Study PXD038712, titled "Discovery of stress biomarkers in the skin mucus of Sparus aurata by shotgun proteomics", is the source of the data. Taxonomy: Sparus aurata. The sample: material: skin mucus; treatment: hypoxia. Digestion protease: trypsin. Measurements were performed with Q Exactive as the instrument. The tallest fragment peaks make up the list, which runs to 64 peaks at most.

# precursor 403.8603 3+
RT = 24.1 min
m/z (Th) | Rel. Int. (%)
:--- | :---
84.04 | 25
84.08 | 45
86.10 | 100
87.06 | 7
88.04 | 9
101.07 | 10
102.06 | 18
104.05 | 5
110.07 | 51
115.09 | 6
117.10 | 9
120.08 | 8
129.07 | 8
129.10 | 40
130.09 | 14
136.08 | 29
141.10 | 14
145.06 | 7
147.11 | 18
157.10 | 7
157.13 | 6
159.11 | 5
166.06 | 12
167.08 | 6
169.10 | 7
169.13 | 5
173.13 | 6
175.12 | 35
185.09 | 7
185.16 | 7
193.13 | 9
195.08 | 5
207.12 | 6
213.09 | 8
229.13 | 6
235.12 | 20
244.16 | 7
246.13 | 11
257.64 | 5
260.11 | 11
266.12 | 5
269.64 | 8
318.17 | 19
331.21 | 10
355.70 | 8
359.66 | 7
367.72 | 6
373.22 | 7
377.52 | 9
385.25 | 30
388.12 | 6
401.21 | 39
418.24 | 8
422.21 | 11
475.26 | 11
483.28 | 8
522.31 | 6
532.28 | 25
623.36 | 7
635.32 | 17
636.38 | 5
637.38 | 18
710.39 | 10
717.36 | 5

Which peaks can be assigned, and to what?
175.12 y1+; 401.21 y3+; 269.64 y4++; 635.32 y5+; 318.17 y5++; 260.11 b2+; 84.04 immonium E-H2O; 86.10 immonium L/I; 88.04 immonium D; 102.06 immonium E; 110.07 immonium H

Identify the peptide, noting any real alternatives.
VC[Carbamidomethyl]LSDPHPER [confident]